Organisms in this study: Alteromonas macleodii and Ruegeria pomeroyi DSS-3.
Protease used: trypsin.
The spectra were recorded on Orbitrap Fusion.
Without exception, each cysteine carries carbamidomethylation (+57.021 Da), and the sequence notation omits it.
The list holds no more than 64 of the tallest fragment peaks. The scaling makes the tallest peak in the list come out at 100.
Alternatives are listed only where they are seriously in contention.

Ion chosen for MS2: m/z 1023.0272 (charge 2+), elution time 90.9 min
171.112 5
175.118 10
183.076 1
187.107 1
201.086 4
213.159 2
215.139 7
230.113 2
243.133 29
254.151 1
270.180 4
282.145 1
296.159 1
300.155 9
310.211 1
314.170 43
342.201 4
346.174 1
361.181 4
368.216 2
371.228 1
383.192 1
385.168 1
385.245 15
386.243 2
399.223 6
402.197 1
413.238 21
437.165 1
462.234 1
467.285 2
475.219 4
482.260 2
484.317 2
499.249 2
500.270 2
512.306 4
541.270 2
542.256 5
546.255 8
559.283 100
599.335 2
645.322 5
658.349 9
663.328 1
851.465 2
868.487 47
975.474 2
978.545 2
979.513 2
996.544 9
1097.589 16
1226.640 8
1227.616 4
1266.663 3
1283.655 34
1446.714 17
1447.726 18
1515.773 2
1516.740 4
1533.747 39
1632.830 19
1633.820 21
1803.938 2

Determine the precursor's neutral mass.
In daltons, 2044.040, from (m/z − 1.00728) × 2.

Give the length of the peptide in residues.
Peptide length = 19 residues.

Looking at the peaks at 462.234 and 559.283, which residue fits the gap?
A residue mass of 97.053, that of proline (P), matches the observed gap of 97.049.

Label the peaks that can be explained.
y1	175.118
y3	361.181
y4	462.234
y5	559.283
y6	658.349
y8	868.487
y9	996.544
y10	1097.589
y11	1226.640
y12	1283.655
y13	1446.714
y14	1533.747
y15	1632.830
b2	243.133
b3	314.170
b4	413.238
b5	512.306
b6	599.335
y5-H2O	541.270
y5-NH3	542.256
y8-NH3	851.465
y9-NH3	979.513
b3-H2O	296.159
a2	215.139
a4	385.245
AV internal	171.112
EA-H2O internal	183.076
VS internal	187.107
EA internal	201.086
LV internal	213.159
TQ internal	230.113
AVV internal	270.180
EAV-H2O internal	282.145
EAV internal	300.155
PLV internal	310.211
PTGE internal	385.168
EAVV internal	399.223
SYGE internal	437.165
y13 13C	1447.726
y15 13C	1633.820

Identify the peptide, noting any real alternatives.
LEAVVSYGETQPLVPTGER
Estimated confidence: confident
Also possible: -

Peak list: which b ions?
b2, b3, b4, b5 and b6.

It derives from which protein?
OmpA family protein (SPO3088, Q5LNW5, Ruegeria pomeroyi), residues 138 to 156.